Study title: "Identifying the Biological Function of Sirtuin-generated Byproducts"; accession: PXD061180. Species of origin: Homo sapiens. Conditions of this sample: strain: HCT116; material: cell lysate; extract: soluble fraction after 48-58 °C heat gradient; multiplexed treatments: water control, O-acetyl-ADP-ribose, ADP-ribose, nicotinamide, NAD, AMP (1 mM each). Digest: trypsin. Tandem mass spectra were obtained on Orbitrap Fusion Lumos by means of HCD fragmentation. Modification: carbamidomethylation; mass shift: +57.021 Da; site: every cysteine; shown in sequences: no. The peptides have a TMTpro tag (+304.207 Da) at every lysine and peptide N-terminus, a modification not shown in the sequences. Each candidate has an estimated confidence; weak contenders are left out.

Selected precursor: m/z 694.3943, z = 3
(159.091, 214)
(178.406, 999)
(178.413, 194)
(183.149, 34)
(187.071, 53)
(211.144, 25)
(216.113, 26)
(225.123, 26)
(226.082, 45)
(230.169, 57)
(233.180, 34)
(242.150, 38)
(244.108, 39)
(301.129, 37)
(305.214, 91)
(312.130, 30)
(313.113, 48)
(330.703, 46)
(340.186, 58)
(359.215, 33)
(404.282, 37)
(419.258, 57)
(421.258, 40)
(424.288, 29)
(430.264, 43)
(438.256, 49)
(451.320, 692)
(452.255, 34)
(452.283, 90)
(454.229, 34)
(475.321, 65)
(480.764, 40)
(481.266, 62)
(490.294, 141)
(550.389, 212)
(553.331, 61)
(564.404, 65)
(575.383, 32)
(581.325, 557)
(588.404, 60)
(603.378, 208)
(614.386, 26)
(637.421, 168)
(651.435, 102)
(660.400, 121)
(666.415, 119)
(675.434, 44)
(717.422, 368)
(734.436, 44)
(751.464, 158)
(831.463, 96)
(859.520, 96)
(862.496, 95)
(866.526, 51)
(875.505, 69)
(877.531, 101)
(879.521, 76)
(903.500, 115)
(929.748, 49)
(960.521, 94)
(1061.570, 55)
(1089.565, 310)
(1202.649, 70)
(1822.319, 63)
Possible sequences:
1. NALGGWGELQNSVK	0.99
PTMs: only the fixed ones
Chemical formula: C80[13C]14H151N21[15N]4O27
Precursor mass error: +2.3 ppm
Bonds covered: 13 of 13
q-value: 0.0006
Protein match: Leukotriene A-4 hydrolase (LTA4H, P09960)
Taxon: Homo sapiens
Termini: one end was not made by the enzyme
Assignments: 159.091 immonium W; 187.071 int GE; 216.113 int GW-CO; 242.150 int LQ; 244.108 int GW; 301.129 int GGW; 305.214 intact tag; 419.258 b1; 451.320 y1; 490.294 b2; 550.389 y2; 575.383 a3; 581.325 y8-NH3^2; 603.378 b3; 637.421 y3; 660.400 b4; 717.422 b5; 734.436 y4-NH3; 751.464 y4; 862.496 y5-NH3; 875.505 a6; 879.521 y5; 903.500 b6; 960.521 b7; 1061.570 a8; 1089.565 b8; 1202.649 b9